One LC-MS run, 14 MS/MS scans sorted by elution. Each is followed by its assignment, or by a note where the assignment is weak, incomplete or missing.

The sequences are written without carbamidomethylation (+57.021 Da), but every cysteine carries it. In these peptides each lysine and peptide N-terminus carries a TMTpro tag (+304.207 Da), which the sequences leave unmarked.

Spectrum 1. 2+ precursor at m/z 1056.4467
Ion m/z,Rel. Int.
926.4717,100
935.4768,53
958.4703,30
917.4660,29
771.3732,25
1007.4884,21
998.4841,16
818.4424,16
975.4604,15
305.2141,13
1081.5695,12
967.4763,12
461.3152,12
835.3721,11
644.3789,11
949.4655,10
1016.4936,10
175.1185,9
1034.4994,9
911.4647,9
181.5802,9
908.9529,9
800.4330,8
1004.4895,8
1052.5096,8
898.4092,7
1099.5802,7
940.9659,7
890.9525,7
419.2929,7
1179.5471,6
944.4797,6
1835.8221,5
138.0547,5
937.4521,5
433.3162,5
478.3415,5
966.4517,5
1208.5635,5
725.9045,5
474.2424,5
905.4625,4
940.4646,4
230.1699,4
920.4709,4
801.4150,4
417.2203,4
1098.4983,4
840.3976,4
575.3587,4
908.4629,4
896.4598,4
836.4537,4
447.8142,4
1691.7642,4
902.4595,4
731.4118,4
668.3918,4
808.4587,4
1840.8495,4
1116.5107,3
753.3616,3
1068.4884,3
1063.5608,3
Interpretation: RNS[+79.9663]SSPPS[+79.9663]PSSM[+15.9949]NQR
ID confidence: 0.40
Other candidates: RNSSS[+79.9663]PPS[+79.9663]PSSM[+15.9949]NQR (confidence 0.30); RNSS[+79.9663]SPPS[+79.9663]PSSM[+15.9949]NQR (confidence 0.05)
Positional isomers that this scan does not fully resolve.
Observed mass: 2110.879 Da
Ion assignments for the first candidate: y1 = 175.1185, y3 = 417.2203, y7 = 835.3721, b1 = 461.3152, b2 = 575.3587, y7-CH4SO = 771.3732, y10-H3PO4 = 1098.4983, b3-H3PO4 = 644.3789, b4-H3PO4 = 731.4118, b5-H3PO4 = 818.4424, b5-H2O = 898.4092, b8-H3PO4 = 1179.5471, a1 = 433.3162, intact tag = 305.2141

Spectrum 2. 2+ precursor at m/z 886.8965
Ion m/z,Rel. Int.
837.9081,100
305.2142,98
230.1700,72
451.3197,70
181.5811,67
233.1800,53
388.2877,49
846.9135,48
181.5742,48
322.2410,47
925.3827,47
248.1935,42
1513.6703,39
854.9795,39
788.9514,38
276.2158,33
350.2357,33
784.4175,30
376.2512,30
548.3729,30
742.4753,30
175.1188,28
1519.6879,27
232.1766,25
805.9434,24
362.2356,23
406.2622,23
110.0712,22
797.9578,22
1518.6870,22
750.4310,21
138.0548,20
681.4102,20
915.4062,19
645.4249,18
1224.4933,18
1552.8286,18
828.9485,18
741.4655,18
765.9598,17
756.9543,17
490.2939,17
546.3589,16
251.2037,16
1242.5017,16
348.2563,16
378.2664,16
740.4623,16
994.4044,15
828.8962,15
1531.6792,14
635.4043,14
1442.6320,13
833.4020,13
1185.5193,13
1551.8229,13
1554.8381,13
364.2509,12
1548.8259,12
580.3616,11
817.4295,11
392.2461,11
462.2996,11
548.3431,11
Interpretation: GQCCDS[+79.9663]TEK
ID confidence: 0.98
Modified residues: phosphorylation on S6; Chemical formula: C55[13C]14H116N15[15N]4O28PS2; Precursor mass error: +1.0 ppm; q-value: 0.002; Observed mass: 1771.778 Da; Residues whose order the peaks leave open: C3-D5
Ion assignments: y1 = 451.3197, y2 = 580.3616, y3 = 681.4102, b1 = 362.2356, b2 = 490.2939, b5 = 925.3827, y4-H3PO4 = 750.4310, y7-H3PO4 = 1185.5193, b6-H3PO4 = 994.4044, b8-H3PO4 = 1224.4933, a2 = 462.2996, prec-H3PO4^2+ = 837.9081, intact tag = 305.2142

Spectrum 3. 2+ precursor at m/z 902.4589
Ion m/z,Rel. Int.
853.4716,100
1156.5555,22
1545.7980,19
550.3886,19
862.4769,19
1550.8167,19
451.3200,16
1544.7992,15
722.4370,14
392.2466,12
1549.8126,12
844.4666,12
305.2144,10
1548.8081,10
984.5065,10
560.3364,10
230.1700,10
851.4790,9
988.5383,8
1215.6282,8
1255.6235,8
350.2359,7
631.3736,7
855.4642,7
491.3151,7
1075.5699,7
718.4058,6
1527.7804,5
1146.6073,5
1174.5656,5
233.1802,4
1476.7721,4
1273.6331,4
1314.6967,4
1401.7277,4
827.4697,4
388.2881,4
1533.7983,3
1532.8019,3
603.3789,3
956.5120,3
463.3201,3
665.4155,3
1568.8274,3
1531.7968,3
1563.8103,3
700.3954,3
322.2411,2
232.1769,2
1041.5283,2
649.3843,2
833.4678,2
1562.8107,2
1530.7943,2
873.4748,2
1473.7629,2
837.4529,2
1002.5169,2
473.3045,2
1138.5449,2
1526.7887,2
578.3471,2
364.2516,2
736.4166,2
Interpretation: SVS[+79.9663]ASHEGDVK
ID confidence: 0.75
Other candidates: SVSAS[+79.9663]HEGDVK (confidence 0.25)
Positional isomers that this scan does not fully resolve.
Observed mass: 1802.903 Da
Ion assignments for the first candidate: y1 = 451.3200, y2 = 550.3886, y3 = 665.4155, y4 = 722.4370, y5 = 851.4790, y6 = 988.5383, y7 = 1075.5699, y8 = 1146.6073, b1 = 392.2466, b2 = 491.3151, y5-H2O = 833.4678, y9-H3PO4 = 1215.6282, y10-H3PO4 = 1314.6967, b2-H2O = 473.3045, b3-H3PO4 = 560.3364, b4-H3PO4 = 631.3736, b5-H3PO4 = 718.4058, b6-H3PO4 = 855.4642, b7-H3PO4 = 984.5065, b8-H3PO4 = 1041.5283, b9-H3PO4 = 1156.5555, b10-H3PO4 = 1255.6235, a1 = 364.2516, a2 = 463.3201, prec-H3PO4^2+ = 853.4716, intact tag = 305.2144

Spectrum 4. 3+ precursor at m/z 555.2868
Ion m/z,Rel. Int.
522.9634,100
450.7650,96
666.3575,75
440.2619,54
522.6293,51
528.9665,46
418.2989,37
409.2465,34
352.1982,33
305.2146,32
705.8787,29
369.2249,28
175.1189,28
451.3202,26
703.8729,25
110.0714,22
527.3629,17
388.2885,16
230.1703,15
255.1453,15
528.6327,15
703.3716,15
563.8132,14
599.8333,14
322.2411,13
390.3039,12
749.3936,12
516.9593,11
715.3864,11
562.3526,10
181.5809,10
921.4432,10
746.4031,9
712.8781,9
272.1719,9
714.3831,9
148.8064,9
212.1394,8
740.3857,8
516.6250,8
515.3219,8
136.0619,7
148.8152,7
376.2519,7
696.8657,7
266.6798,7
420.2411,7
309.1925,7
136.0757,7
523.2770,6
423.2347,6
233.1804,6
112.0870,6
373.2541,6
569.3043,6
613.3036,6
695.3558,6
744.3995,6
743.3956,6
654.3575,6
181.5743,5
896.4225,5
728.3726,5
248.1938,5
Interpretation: ARLGDT[+79.9663]PEAPPR
ID confidence: 0.99
Modified residues: phosphorylation on T6; Chemical formula: C62[13C]7H116N19[15N]2O24P; Precursor mass error: -1.8 ppm; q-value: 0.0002; Observed mass: 1662.839 Da; Residues whose order the peaks leave open: L3-D5
Ion assignments: y1 = 175.1189, y2 = 272.1719, y3 = 369.2249, y4 = 440.2619, y5 = 569.3043, y6 = 666.3575, b1 = 376.2519, b2^2+ = 266.6798, b5^2+ = 409.2465, y2-NH3 = 255.1453, y3-NH3 = 352.1982, y4-NH3 = 423.2347, y7-H3PO4 = 749.3936, y9-H3PO4 = 921.4432, b2-NH3 = 515.3219, b6-H3PO4^2+ = 450.7650, b8-H3PO4^2+ = 563.8132, prec-H3PO4^3+ = 522.6293, imm(R-NH3) = 112.0870, intact tag = 305.2146

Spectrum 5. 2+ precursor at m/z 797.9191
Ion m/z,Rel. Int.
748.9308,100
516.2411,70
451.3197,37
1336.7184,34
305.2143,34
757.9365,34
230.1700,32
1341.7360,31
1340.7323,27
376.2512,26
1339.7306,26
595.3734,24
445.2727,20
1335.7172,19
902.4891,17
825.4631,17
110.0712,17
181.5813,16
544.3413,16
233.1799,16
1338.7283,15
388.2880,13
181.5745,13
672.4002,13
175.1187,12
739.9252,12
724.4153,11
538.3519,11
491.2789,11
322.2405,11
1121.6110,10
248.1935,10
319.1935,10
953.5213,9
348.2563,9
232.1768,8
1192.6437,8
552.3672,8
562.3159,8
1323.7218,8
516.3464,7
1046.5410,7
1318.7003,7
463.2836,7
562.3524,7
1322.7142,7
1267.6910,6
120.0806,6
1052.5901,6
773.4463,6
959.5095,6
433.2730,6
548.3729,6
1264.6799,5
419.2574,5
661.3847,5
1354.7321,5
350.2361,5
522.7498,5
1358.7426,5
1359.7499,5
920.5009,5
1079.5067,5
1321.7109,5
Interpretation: AS[+79.9663]VQTEGSK
ID confidence: 0.99
Modified residues: phosphorylation on S2; Chemical formula: C52[13C]14H114N13[15N]4O25P; Precursor mass error: -1.5 ppm; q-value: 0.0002; Observed mass: 1593.824 Da; Residues whose order the peaks leave open: none
Ion assignments: y1 = 451.3197, y2 = 538.3519, y3 = 595.3734, y4 = 724.4153, y5 = 825.4631, y6 = 953.5213, y7 = 1052.5901, b1 = 376.2512, y8-H3PO4 = 1121.6110, b2-H3PO4 = 445.2727, b3-H3PO4 = 544.3413, b4-H3PO4 = 672.4002, b5-H3PO4 = 773.4463, b6-H3PO4 = 902.4891, b7-H3PO4 = 959.5095, b8-H3PO4 = 1046.5410, a1 = 348.2563, prec-H3PO4^2+ = 748.9308, intact tag = 305.2143

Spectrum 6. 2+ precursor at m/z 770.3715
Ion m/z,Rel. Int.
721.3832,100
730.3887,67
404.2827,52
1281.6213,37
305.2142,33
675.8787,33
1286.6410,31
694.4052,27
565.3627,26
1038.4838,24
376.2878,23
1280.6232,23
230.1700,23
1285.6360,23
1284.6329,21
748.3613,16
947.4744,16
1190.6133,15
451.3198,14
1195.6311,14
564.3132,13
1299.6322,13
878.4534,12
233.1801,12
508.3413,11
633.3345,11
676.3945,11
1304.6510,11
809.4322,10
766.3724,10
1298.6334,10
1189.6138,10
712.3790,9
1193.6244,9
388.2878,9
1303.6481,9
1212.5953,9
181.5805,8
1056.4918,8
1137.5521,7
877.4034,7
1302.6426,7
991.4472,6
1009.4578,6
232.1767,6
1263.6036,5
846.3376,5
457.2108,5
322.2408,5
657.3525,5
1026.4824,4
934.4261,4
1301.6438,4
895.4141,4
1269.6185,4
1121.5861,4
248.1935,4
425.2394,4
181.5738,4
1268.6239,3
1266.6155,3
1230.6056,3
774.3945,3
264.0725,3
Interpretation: VCS[+79.9663]DEGGK
ID confidence: 0.99
Modified residues: phosphorylation on S3; Chemical formula: C48[13C]14H105N12[15N]4O24PS; Precursor mass error: -0.8 ppm; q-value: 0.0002; Observed mass: 1538.728 Da; Residues whose order the peaks leave open: none
Ion assignments: y1 = 451.3198, y2 = 508.3413, y3 = 565.3627, y4 = 694.4052, y5 = 809.4322, b1 = 404.2827, b2 = 564.3132, b4 = 846.3376, y4-H2O = 676.3945, y6-H3PO4 = 878.4534, y7-H3PO4 = 1038.4838, b3-H3PO4 = 633.3345, b4-H3PO4 = 748.3613, b5-H3PO4 = 877.4034, b6-H3PO4 = 934.4261, b7-H3PO4 = 991.4472, a1 = 376.2878, prec-H3PO4^2+ = 721.3832, intact tag = 305.2142

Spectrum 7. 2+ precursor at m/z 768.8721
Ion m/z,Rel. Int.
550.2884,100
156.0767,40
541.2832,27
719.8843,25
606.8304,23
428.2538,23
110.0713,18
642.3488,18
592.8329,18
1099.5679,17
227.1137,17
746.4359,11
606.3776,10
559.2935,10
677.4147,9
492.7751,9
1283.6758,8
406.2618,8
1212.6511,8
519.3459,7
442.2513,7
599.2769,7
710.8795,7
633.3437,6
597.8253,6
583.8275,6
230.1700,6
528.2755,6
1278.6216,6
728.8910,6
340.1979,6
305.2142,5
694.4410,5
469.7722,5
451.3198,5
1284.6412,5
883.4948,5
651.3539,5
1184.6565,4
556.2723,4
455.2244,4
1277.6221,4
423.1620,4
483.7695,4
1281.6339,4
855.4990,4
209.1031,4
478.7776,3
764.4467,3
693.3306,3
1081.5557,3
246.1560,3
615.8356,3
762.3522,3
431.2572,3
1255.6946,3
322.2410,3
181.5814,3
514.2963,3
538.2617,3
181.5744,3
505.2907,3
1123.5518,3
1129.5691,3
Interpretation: TLSAS[+79.9663]HTDLAH
ID confidence: 0.98
Modified residues: phosphorylation on S5; Chemical formula: C56[13C]7H103N16[15N]2O24P; Precursor mass error: -0.6 ppm; Observed mass: 1535.730 Da; Residues whose order the peaks leave open: none
Ion assignments: y1 = 156.0767, y2 = 227.1137, y3 = 340.1979, y4 = 455.2244, y5 = 556.2723, y6 = 693.3306, b1 = 406.2618, b2 = 519.3459, b3 = 606.3776, b4 = 677.4147, b8^2+ = 599.2769, y2-H2O = 209.1031, y5-H2O = 538.2617, y7-H3PO4 = 762.3522, b5-H3PO4 = 746.4359, b6-H3PO4 = 883.4948, b6-H3PO4^2+ = 442.2513, b7-H3PO4^2+ = 492.7751, b8-H3PO4 = 1099.5679, b8-H3PO4^2+ = 550.2884, b9-H3PO4 = 1212.6511, b9-H3PO4^2+ = 606.8304, b10-H3PO4^2+ = 642.3488, prec-H3PO4^2+ = 719.8843, imm(H) = 110.0713, intact tag = 305.2142

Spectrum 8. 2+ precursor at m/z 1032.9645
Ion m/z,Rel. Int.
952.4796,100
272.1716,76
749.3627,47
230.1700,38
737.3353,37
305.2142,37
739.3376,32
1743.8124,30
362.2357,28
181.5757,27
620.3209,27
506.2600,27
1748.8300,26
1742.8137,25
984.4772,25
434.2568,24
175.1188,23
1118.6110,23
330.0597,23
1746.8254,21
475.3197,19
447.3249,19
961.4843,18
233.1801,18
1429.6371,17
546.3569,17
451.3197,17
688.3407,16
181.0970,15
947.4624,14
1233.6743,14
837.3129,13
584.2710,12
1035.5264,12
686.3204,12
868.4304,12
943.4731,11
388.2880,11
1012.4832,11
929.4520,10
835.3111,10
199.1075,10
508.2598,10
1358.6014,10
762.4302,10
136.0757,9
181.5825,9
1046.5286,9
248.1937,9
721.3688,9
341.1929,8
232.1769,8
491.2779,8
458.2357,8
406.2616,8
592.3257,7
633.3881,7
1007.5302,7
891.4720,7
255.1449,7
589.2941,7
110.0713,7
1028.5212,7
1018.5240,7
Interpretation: GIASEEGSPM[+15.9949]PSYS[+79.9663]PR
ID confidence: 0.98
Modified residues: oxidation on M10 and phosphorylation on S14; Chemical formula: C78[13C]7H135N20[15N]2O33PS; Precursor mass error: -2.5 ppm; Observed mass: 2063.914 Da; Residues whose order the peaks leave open: G7-S8, P9-S14
Ion assignments: y1 = 175.1188, y2 = 272.1716, b1 = 362.2357, b2 = 475.3197, b3 = 546.3569, b4 = 633.3881, b5 = 762.4302, b6 = 891.4720, b8 = 1035.5264, y2-NH3 = 255.1449, y3-H3PO4 = 341.1929, y6-H3PO4 = 688.3407, a2 = 447.3249, a8 = 1007.5302, imm(Y) = 136.0757, intact tag = 305.2142

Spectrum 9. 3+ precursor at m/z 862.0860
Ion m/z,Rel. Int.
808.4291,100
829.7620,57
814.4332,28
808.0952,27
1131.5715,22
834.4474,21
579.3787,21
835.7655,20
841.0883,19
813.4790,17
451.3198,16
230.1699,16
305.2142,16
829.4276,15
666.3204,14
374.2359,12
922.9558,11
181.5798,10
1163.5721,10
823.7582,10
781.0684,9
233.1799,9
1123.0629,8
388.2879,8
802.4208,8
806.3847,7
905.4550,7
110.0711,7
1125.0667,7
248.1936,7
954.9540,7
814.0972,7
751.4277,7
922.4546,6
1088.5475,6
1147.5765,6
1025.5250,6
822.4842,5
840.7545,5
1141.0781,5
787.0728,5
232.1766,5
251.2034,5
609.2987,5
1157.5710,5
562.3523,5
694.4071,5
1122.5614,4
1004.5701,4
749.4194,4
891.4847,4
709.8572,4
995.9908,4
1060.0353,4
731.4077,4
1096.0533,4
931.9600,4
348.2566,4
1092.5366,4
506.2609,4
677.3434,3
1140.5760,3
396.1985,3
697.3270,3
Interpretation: S[+79.9663]SSEEVLERDLGM[+15.9949]GDQK
ID confidence: 0.75
Other candidates: SS[+79.9663]SEEVLERDLGM[+15.9949]GDQK (confidence 0.05); SSS[+79.9663]EEVLERDLGM[+15.9949]GDQK (confidence 0.05)
Positional isomers that this scan does not fully resolve.
Observed mass: 2583.236 Da
Ion assignments for the first candidate: y1 = 451.3198, y2 = 579.3787, y3 = 694.4071, y4 = 751.4277, y2-NH3 = 562.3523, y6-CH4SO = 891.4847, y7-CH4SO = 1004.5701, b4-H3PO4 = 677.3434, b5-H3PO4 = 806.3847, b8-H3PO4 = 1147.5765, b10-H3PO4^2+ = 709.8572, prec-H3PO4^3+ = 829.4276, prec-CH4SO^3+ = 840.7545, intact tag = 305.2142

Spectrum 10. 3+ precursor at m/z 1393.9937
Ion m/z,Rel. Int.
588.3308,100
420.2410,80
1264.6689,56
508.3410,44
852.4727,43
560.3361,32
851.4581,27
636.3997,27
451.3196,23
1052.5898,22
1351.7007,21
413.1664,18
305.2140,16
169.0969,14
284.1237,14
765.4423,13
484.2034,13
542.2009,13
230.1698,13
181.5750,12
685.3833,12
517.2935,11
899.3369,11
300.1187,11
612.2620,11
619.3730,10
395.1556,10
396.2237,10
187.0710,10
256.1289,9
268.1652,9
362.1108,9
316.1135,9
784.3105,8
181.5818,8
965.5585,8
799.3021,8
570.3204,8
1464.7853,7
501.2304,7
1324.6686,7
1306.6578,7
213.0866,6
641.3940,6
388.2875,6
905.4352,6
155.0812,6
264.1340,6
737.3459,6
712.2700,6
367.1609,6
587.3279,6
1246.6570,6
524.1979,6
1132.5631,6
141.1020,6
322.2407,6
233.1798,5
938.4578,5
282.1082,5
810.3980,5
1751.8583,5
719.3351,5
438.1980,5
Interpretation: DPAPPS[+79.9663]PTSTSPAVQPGEEAQGDDLSPDSLSEQGK
ID confidence: 0.75
Other candidates: DPAPPSPTSTS[+79.9663]PAVQPGEEAQGDDLSPDSLSEQGK (confidence 0.15)
Positional isomers that this scan does not fully resolve.
Observed mass: 4178.959 Da
Ion assignments for the first candidate: y1 = 451.3196, y2 = 508.3410, y3 = 636.3997, y4 = 765.4423, y5 = 852.4727, y6 = 965.5585, y7 = 1052.5898, y9 = 1264.6689, y10 = 1351.7007, y11 = 1464.7853, y14 = 1751.8583, b1 = 420.2410, b2 = 517.2935, b3 = 588.3308, b4 = 685.3833, y3-NH3 = 619.3730, y9-H2O = 1246.6570, b3-H2O = 570.3204, b6-H3PO4 = 851.4581, b11-H3PO4 = 1324.6686, a3 = 560.3361, PA-CO internal = 141.1020, PG internal = 155.0812, PA internal = 169.0969, GE internal = 187.0710, PD internal = 213.0866, SPA internal = 256.1289, PAV internal = 268.1652, SPD-H2O internal = 282.1082, PGE internal = 284.1237, SPD internal = 300.1187, GEE internal = 316.1135, PPS[+79.9663] internal = 362.1108, PAVQ internal = 396.2237, PGEE internal = 413.1664, PGEEA internal = 484.2034, PGEEAQ internal = 612.2620, intact tag = 305.2140

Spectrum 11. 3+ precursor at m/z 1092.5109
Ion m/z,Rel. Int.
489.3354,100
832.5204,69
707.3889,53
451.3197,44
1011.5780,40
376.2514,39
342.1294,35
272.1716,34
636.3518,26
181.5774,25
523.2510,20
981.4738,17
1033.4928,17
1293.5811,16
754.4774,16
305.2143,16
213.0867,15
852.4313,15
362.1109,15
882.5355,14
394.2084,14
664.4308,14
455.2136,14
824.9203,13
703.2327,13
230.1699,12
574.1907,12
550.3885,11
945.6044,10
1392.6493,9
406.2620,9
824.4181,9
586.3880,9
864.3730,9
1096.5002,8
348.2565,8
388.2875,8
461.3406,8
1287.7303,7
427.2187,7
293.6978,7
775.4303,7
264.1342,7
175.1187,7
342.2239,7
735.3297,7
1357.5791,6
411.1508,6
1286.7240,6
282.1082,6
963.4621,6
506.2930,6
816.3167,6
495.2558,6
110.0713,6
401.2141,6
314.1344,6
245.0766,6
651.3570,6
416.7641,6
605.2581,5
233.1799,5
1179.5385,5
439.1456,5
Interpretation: TTEAPCS[+79.9663]PGSQQPPS[+79.9663]PDELPANVK
ID confidence: 0.85
Modified residues: phosphorylation on S7 and phosphorylation on S15; Chemical formula: C121[13C]14H219N31[15N]4O52P2S; Precursor mass error: -0.2 ppm; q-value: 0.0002; Observed mass: 3274.511 Da; Residues whose order the peaks leave open: T2-E3, P5-Q12, P13-S15, P16-E18, P20-A21
Ion assignments: y1 = 451.3197, y2 = 550.3885, y3 = 664.4308, y5 = 832.5204, y5^2+ = 416.7641, y6 = 945.6044, y9 = 1286.7240, y12^2+ = 824.4181, b1 = 406.2620, b3 = 636.3518, b4 = 707.3889, y12-H3PO4^2+ = 775.4303, b7-H3PO4 = 1033.4928, PDE internal = 342.1294, PPS[+79.9663] internal = 362.1109, PDEL internal = 455.2136, PPS[+79.9663]PD internal = 574.1907, PPS[+79.9663]PDE internal = 703.2327, intact tag = 305.2143, y12^2+ isotope = 824.9203, y9 isotope = 1287.7303

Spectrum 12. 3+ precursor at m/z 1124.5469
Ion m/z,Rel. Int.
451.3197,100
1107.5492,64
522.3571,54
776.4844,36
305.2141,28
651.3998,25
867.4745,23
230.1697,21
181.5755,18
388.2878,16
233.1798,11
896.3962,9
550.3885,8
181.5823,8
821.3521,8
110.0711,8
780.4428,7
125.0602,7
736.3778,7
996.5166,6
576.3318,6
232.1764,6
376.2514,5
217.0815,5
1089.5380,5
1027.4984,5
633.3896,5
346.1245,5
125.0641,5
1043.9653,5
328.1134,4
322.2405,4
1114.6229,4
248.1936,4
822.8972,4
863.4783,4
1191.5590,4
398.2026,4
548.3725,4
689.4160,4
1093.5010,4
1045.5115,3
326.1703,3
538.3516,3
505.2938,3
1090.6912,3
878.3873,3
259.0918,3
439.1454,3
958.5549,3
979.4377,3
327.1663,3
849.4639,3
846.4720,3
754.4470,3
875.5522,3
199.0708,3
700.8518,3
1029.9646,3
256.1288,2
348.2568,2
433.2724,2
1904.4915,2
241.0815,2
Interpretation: AEALSSLHGDDQDSEDEVLT[+79.9663]VPEVK
ID confidence: 0.55
Other candidates: AEALSSLHGDDQDS[+79.9663]EDEVLTVPEVK (confidence 0.35)
Positional isomers that this scan does not fully resolve.
Observed mass: 3370.619 Da
Ion assignments for the first candidate: y1 = 451.3197, y2 = 550.3885, y4 = 776.4844, y5 = 875.5522, b1 = 376.2514, b2 = 505.2938, b3 = 576.3318, b4 = 689.4160, b6 = 863.4783, b11^2+ = 700.8518, b7-H2O = 958.5549, b16-NH3^2+ = 979.4377, a1 = 348.2568, VPE internal = 326.1703, imm(H) = 110.0711, intact tag = 305.2141

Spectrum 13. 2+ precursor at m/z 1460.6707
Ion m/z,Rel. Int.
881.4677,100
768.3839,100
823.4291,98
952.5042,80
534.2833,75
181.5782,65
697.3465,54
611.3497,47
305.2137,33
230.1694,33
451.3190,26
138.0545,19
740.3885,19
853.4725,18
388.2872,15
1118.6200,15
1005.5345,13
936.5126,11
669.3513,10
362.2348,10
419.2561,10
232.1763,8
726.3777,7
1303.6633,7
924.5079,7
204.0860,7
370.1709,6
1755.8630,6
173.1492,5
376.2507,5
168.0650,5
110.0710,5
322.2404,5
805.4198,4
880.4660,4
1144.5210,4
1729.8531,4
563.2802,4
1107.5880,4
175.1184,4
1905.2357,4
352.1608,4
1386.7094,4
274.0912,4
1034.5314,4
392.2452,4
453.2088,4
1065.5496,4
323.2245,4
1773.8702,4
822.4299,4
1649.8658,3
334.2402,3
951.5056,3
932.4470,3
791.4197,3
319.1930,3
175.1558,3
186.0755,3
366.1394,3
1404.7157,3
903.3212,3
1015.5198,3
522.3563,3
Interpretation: GGDYALAPGS[+79.9663]QTSDLS[+79.9663]LPDCK
ID confidence: 0.65
Other candidates: GGDYALAPGSQTS[+79.9663]DLS[+79.9663]LPDCK (confidence 0.20); GGDYALAPGSQT[+79.9663]SDLS[+79.9663]LPDCK (confidence 0.15)
Positional isomers that this scan does not fully resolve.
Observed mass: 2919.327 Da
Ion assignments for the first candidate: y1 = 451.3190, y2 = 611.3497, y3 = 726.3777, y4 = 823.4291, y5 = 936.5126, b1 = 362.2348, b2 = 419.2561, b3 = 534.2833, b4 = 697.3465, b5 = 768.3839, b6 = 881.4677, b7 = 952.5042, y4-H2O = 805.4198, y6-H3PO4 = 1005.5345, y7-H3PO4 = 1118.6200, b11-H3PO4 = 1303.6633, b12-H3PO4 = 1404.7157, a1 = 334.2402, a4 = 669.3513, a5 = 740.3885, a6 = 853.4725, a7 = 924.5079, intact tag = 305.2137

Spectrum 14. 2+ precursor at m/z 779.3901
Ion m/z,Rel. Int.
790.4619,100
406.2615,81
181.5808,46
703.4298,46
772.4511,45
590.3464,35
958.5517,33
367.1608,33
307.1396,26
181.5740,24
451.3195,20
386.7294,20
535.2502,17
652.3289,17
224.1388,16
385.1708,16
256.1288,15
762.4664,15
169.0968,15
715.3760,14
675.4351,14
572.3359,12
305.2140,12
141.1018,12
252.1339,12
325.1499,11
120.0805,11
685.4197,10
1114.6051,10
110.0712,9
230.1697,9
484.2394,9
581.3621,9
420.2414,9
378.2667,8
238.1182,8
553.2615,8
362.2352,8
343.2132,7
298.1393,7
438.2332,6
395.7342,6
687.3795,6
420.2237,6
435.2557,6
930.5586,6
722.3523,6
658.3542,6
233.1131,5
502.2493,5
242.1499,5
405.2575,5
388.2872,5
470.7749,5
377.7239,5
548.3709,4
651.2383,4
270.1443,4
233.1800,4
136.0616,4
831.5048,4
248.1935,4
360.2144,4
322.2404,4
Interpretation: TPSLSPASS[+79.9663]LDV
ID confidence: 0.55
Other candidates: TPSLSPAS[+79.9663]SLDV (confidence 0.45)
Positional isomers that this scan does not fully resolve.
Observed mass: 1556.766 Da
Ion assignments for the first candidate: y2 = 233.1131, b1 = 406.2615, b3 = 590.3464, b4 = 703.4298, b5 = 790.4619, b7 = 958.5517, y5-H3PO4 = 502.2493, b3-H2O = 572.3359, b4-H2O = 685.4197, b5-H2O = 772.4511, b9-H3PO4 = 1114.6051, a1 = 378.2667, a4 = 675.4351, a5 = 762.4664, a7 = 930.5586, PA-CO internal = 141.1018, PA internal = 169.0968, SPA-H2O internal = 238.1182, SPA internal = 256.1288, PASS[+79.9663]LD internal = 651.2383, intact tag = 305.2140

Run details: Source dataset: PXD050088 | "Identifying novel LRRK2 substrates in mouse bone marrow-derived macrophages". Sample organism: Mus musculus. The study asks how the Parkinson's disease-linked LRRK2 G2019S variant, and a kinase-dead D1994A mutant, change LRRK2 substrate phosphorylation in mouse bone marrow-derived macrophages after lysosomal damage. Wild-type and mutant macrophages, untreated or treated with LLOMe, were compared by TMTpro 16-plex proteomics and phosphoproteomics with four replicates per condition. Cells lysed in urea buffer, reduced, alkylated, digested with LysC and trypsin, TMTpro 16-plex labelled and pooled. Phosphopeptides enriched by sequential metal oxide affinity chromatography (SMOAC), basic reversed-phase fractionated, analysed on an Orbitrap Eclipse with HCD MS2 or SPS MS3. The sample: material: bone marrow-derived macrophages. Enzymatic digestion was performed using trypsin. Spectra were acquired by HCD fragmentation; the instrument was Orbitrap Eclipse.